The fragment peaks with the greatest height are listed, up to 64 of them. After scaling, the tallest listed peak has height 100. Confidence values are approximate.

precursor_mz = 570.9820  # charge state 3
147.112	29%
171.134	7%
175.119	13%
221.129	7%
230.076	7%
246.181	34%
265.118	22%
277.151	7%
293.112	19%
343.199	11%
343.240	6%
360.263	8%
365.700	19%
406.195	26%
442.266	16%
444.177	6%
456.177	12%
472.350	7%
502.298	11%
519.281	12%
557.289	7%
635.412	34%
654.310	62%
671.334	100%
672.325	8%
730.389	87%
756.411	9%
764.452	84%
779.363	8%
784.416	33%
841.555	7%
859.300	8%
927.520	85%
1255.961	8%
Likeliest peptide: KVDVDNIYEYLLVK - very high
Mass error: +0.1 ppm
Matched intensity: 73%
From protein: RNA helicase (sacy-1, Q9N5K1)
Taxon: Caenorhabditis elegans
Measured neutral mass: 1709.924 Da
Annotated peaks:
mz,ion
147.112,y1
230.076,internal-DN
246.181,y2
265.118,internal-YE-CO
293.112,internal-YE
343.199,b3
406.195,internal-IYE
442.266,b4
456.177,internal-YEY
472.350,y4
519.281,internal-EYLL
557.289,b5
635.412,y5
654.310,b6-NH3
671.334,b6
764.452,y6
784.416,b7
927.520,y7

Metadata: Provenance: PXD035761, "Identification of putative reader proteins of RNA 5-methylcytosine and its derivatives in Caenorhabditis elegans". The sample was taken from Caenorhabditis elegans. Sample conditions: material: whole worm lysate, RNA bait pulldown; time: gravid adult; medium: NGM plates with E. coli HB101. Digest: trypsin. The instrument in this experiment was Q Exactive. Note that fragments of known charge are reported as if singly charged.